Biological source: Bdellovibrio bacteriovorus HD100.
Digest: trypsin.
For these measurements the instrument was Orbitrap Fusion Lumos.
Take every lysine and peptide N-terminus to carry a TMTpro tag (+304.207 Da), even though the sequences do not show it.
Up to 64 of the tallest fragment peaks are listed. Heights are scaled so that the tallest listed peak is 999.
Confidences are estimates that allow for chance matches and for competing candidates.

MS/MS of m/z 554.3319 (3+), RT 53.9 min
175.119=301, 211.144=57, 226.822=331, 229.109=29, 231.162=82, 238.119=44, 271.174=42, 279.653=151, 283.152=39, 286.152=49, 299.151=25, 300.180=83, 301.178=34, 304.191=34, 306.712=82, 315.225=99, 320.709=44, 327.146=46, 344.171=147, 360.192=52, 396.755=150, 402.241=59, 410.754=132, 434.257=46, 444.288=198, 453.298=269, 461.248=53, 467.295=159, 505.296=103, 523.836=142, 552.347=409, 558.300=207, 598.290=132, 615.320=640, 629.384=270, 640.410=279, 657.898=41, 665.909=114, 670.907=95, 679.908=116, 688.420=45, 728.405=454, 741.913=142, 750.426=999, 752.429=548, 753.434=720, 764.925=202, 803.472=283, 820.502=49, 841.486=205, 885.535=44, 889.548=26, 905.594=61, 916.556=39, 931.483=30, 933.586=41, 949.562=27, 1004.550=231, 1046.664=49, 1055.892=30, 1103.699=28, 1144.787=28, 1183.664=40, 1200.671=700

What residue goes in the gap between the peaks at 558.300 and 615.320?
Gap of 57.020 observed, consistent with residue mass 57.021 for glycine (G).

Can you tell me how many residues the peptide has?
12 residues.

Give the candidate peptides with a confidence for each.
RPVYILGPGTQR, high

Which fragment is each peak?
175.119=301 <y1>, 211.144=57 <?>, 226.822=331 <?>, 229.109=29 <?>, 231.162=82 <b1 2+>, 238.119=44 <?>, 271.174=42 <b2-NH3 2+>, 279.653=151 <y5 2+>, 283.152=39 <?>, 286.152=49 <y2-NH3>, 299.151=25 <?>, 300.180=83 <?>, 301.178=34 <?>, 304.191=34 <?>, 306.712=82 <?>, 315.225=99 <?>, 320.709=44 <b3-NH3 2+>, 327.146=46 <?>, 344.171=147 <?>, 360.192=52 <internal PVY>, 396.755=150 <?>, 402.241=59 <b4-NH3 2+>, 410.754=132 <b4 2+>, 434.257=46 <?>, 444.288=198 <?>, 453.298=269 <?>, 461.248=53 <y4>, 467.295=159 <b5 2+>, 505.296=103 <?>, 523.836=142 <b6 2+>, 552.347=409 <b7 2+>, 558.300=207 <y5>, 598.290=132 <y6-NH3>, 615.320=640 <y6>, 629.384=270 <b9 2+>, 640.410=279 <b3-NH3>, 657.898=41 <?>, 665.909=114 <?>, 670.907=95 <b10-H2O 2+>, 679.908=116 <b10 2+>, 688.420=45 <?>, 728.405=454 <y7>, 741.913=142 <?>, 750.426=999 <?>, 752.429=548 <?>, 753.434=720 <?>, 764.925=202 <?>, 803.472=283 <b4-NH3>, 820.502=49 <b4>, 841.486=205 <y8>, 885.535=44 <?>, 889.548=26 <?>, 905.594=61 <a5>, 916.556=39 <b5-NH3>, 931.483=30 <?>, 933.586=41 <b5>, 949.562=27 <?>, 1004.550=231 <y9>, 1046.664=49 <b6>, 1055.892=30 <?>, 1103.699=28 <b7>, 1144.787=28 <?>, 1183.664=40 <?>, 1200.671=700 <y11>

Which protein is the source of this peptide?
Universal stress protein (Bd3193, Q6MIG5), residues 139 to 150.

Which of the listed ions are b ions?
b1, b4, b5, b6, b7, b9 and b10.

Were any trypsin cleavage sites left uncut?
No, none.

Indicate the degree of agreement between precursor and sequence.
The expected m/z is 554.3321, making the error -0.4 ppm.